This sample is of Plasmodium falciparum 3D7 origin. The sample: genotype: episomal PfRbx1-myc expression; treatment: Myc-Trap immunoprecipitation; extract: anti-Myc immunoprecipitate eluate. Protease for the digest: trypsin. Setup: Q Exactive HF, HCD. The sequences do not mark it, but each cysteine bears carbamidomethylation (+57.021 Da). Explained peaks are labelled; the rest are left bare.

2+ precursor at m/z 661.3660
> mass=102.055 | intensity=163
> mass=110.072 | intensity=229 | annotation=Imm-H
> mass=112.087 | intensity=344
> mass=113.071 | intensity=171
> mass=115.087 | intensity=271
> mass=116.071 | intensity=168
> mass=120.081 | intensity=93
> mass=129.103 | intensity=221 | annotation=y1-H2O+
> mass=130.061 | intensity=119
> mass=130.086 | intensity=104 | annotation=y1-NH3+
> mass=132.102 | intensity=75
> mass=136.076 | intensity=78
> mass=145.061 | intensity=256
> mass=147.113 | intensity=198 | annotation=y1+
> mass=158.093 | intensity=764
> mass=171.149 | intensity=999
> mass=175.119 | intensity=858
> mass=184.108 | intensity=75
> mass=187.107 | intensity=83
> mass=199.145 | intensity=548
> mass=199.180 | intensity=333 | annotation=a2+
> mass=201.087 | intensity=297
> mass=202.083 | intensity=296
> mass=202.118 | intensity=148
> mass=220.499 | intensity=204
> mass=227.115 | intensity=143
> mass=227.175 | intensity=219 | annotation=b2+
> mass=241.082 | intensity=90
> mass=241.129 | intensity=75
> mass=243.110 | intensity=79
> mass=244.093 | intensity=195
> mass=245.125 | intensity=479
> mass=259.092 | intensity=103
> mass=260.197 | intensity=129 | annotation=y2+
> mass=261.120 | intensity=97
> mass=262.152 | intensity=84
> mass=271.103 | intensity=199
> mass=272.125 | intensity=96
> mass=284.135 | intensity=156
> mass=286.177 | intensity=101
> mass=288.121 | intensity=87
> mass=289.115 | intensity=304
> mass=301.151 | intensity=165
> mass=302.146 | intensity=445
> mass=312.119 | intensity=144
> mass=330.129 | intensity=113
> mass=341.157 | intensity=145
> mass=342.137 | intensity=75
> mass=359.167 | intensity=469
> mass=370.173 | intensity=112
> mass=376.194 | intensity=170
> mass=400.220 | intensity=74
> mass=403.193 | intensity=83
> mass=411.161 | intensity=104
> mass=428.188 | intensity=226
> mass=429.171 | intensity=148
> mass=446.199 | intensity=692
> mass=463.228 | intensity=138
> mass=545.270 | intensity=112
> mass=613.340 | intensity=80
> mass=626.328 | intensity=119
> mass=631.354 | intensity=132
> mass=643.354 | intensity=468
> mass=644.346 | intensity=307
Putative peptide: LLINQHDNNIK
Probability: 0.90
Modifications: none
Formula: C57H96N18O18
Intensity explained: 10%
Backbone bonds with an ion: 3 of 10
Protein match: Coatomer subunit beta, putative (PF3D7_1429800, Q8ILG6)
Taxon: Plasmodium falciparum
Precursor neutral mass: 1320.717 Da